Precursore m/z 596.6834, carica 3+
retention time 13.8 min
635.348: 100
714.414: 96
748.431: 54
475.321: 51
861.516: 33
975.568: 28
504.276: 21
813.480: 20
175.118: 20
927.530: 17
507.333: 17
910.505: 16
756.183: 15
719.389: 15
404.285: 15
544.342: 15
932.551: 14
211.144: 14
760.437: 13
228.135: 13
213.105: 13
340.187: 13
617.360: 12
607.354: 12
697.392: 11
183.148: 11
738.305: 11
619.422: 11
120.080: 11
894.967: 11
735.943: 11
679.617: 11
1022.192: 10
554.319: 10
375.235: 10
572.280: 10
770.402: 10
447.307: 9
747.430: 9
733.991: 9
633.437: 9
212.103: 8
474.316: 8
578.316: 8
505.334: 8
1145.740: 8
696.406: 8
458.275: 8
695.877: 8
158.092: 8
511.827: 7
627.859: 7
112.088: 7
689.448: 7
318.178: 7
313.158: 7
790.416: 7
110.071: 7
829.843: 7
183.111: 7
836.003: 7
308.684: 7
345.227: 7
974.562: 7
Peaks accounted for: y1 +R (175.118) | y3 +SL (375.235) | y4 +E (504.276) | y5 +I (617.360) | y6 +P (714.414) | y7 +V (813.480) | y8 +N (927.530) | b1 +[TMTpro]-V (404.285) | b2 +A (475.321) | b3 +C[Carbamidomethyl] (635.348) | b4 +L (748.431) | b5 +L (861.516) | b6 +N (975.568) | y1-NH3 (158.092) | y6-H2O (696.406) | y6-NH3 (697.392) | y8-NH3 (910.505) | a3 (607.354) | internal-PI-CO (183.148) | internal-PI (211.144) | internal-LN (228.135) | internal-PIE (340.187) | imm. R-NH3 (112.088)
Best hit: [TMTpro]-VAC[Carbamidomethyl]LLNVPIESLR [confident]
Modified residues: a TMTpro tag on the N-terminus and carbamidomethylation on C3; Monoisotopic mass: 1787.0300 Da; Precursor mass error: -0.9 ppm; Matched intensity: 60%; Backbone bonds with an ion: 11 of 12; Protein: Probable E3 ubiquitin-protein ligase HECTD4 (HECTD4, Q9Y4D8); Organism: Homo sapiens; Residues the ladder does not order: S11-L12

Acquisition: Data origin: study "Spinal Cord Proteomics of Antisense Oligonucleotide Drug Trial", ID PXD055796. Species sampled: Homo sapiens. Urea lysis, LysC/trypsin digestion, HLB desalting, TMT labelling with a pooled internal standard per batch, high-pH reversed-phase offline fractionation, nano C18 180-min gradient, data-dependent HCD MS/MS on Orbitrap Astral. The digesting enzyme was trypsin. Instrument used: Orbitrap Astral. Fragmentation used: HCD.